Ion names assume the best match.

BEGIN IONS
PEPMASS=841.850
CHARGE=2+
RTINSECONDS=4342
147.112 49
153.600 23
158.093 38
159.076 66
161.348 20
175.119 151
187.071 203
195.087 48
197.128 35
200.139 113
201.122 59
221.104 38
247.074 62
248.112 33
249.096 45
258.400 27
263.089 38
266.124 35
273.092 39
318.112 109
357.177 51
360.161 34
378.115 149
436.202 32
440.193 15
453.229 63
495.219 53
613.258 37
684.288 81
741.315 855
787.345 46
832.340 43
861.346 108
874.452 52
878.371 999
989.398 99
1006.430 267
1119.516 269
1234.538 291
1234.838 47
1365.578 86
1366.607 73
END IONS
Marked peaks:
175.119	y1 +R
453.229	y3 +FM
613.258	y4 +C(+57.02)
684.288	y5 +A
741.315	y6 +G
878.371	y7 +H
1006.430	y8 +Q
1119.516	y9 +L
1234.538	y10 +D
1365.578	y11 +M
187.071	b2 +GE
318.112	b3 +M
158.093	y1-17
436.202	y3-17
861.346	y7-17
989.398	y8-17
159.076	a2
195.087	int(HG)
247.074	int(MD)
263.089	int(MM)
266.124	int(QH)
357.177	int(DLQ)
378.115	int(MMD)
Rank 1: GEMMDLQHGAC(+57.02)FMR - 0.99
Modifications: carbamidomethylation on C11 | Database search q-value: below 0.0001 | Neutral mass: 1681.685 Da | Order not shown by the fragments: G1-E2, F12-M13

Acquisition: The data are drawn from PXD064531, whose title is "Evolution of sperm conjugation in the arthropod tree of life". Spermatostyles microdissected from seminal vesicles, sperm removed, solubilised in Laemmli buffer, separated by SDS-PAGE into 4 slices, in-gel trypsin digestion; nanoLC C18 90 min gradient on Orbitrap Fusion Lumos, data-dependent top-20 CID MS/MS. Experimental condition: organism: Cuerna striata; material: spermatostyles (pooled from several males); extract: SDS-PAGE gel slice, in-gel tryptic digest; fraction: gel slice 2. The digestion used trypsin. Acquisition instrument: Orbitrap Fusion Lumos.